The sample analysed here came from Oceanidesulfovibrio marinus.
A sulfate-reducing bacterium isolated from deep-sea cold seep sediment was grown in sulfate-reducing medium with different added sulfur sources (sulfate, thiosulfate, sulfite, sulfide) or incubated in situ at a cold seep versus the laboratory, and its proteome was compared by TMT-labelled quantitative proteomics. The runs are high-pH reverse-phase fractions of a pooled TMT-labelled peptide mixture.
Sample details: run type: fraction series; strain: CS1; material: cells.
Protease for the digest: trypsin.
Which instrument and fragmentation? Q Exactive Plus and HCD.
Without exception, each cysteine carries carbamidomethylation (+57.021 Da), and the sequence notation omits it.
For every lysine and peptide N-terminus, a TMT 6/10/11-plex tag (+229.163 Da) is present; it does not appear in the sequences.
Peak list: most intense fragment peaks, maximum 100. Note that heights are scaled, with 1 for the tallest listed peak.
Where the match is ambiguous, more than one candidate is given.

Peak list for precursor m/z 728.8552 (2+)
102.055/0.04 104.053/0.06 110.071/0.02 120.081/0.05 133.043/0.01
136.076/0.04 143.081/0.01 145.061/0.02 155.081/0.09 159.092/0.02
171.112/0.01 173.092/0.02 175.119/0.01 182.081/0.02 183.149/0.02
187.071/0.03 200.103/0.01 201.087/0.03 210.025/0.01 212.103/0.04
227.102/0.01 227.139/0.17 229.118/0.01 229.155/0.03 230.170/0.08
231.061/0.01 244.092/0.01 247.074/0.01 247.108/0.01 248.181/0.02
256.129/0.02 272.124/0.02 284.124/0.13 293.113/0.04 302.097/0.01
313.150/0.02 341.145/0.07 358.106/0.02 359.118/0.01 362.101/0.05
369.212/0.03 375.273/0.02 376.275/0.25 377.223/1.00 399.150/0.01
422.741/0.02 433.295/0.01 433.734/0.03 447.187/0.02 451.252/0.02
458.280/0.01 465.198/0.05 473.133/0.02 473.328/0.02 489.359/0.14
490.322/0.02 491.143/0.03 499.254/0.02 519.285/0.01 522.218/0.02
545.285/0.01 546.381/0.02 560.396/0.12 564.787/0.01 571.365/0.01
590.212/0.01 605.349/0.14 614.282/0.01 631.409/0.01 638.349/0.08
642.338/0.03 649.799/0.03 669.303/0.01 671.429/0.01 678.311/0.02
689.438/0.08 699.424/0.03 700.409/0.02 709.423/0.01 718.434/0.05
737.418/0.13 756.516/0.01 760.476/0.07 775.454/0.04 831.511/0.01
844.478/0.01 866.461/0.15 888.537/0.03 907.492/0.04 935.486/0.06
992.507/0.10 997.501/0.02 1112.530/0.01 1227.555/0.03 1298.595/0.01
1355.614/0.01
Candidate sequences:
* FLDIGCGPGEY (confidence 0.90)
Elemental formula: C63[13C]4H98N13[15N]O20S
Precursor error: +3.5 ppm
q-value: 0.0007
Specificity: one end was not made by the enzyme
Order not fixed by the main ion series: F1-L2, P8-E10
Peak annotations: {"E immonium": 102.055, "F immonium": 120.081, "C(cam) immonium": 133.043, "Y immonium": 136.076, "y(1)+": 182.081, "intact tag": 230.170, "y(2)-H2O+": 293.113, "y(4)-H2O+": 447.187, "y(4)+": 465.198, "b(2)+": 490.322, "y(5)+": 522.218, "b(3)+": 605.349, "b(4)+": 718.434, "b(5)+": 775.454, "a(6)+": 907.492, "b(6)+": 935.486, "b(7)+": 992.507}